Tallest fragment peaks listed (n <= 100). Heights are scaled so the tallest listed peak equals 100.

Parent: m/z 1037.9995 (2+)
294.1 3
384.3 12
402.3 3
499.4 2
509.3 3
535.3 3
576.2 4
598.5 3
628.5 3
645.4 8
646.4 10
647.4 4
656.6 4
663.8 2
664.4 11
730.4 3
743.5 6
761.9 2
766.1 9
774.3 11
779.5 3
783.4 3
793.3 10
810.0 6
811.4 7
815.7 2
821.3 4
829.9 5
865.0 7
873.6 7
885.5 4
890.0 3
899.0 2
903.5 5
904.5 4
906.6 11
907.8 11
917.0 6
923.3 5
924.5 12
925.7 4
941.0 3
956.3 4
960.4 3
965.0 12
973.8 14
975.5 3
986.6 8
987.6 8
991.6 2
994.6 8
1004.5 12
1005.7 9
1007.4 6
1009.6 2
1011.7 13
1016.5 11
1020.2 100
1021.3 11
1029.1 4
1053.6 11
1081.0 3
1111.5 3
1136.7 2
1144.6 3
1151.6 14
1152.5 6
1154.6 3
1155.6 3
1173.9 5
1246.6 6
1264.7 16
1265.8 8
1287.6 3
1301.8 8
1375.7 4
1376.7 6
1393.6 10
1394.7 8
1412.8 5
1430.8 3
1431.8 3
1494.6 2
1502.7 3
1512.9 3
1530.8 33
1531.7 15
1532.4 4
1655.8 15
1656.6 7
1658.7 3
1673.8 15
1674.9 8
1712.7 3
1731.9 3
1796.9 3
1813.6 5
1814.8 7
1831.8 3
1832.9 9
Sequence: ETVSKHELFTEEGADGTPK
Probability correct: 0.99
Molecular formula: C89H139N23O34; Theoretical neutral mass: 2073.9855 Da; Error: -0.5 ppm; Share of listed intensity explained: 52%; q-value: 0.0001; Protein match: PROP1-like PPR domain-containing protein (TB927.1.2990, Q4GYS4); Species: Trypanosoma brucei; Order taken from the database: T2-V3, S4-K5, G13-D15, G16-T17, P18-K19
Annotation: 384.3 = y4-H2O | 402.3 = y4 | 499.4 = y5-H2O | 645.4 = y7 | 664.4 = b6-H2O | 766.1 = y14²⁺ | 774.3 = y8 | 783.4 = a7 | 793.3 = b7-H2O | 811.4 = b7 | 873.6 = y16²⁺ | 885.5 = y9-H2O | 903.5 = y9 | 904.5 = y9 isotope | 906.6 = b8-H2O | 924.5 = b8 | 925.7 = b8 isotope | 973.8 = y18²⁺ | 986.6 = y10-H2O | 1004.5 = y10 | 1005.7 = y10 isotope | 1029.1 = parent-H2O²⁺ | 1053.6 = b9-H2O | 1151.6 = y11 | 1152.5 = y11 isotope | 1154.6 = b10-H2O | 1246.6 = y12-H2O | 1264.7 = y12 | 1265.8 = y12 isotope | 1301.8 = b11 | 1375.7 = y13-H2O | 1376.7 = y13-NH3 | 1393.6 = y13 | 1394.7 = y13 isotope | 1412.8 = b12-H2O | 1430.8 = b12 | 1431.8 = b12 isotope | 1530.8 = y14 | 1531.7 = y14 isotope | 1655.8 = b15-H2O | 1656.6 = b15-H2O isotope | 1673.8 = b15 | 1674.9 = b15 isotope | 1814.8 = b17-NH3 | 1831.8 = b17

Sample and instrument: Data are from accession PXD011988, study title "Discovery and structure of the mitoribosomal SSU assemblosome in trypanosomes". Source species: Trypanosoma brucei brucei TREU927. Conditions of this sample: strain: TREU927; material: affinity-purified mitoribosomal small subunit assembly intermediate. The enzyme used for digestion was trypsin. MS/MS acquired on LTQ Orbitrap Elite. Fragment masses are of low resolution, good to about 0.5 m/z.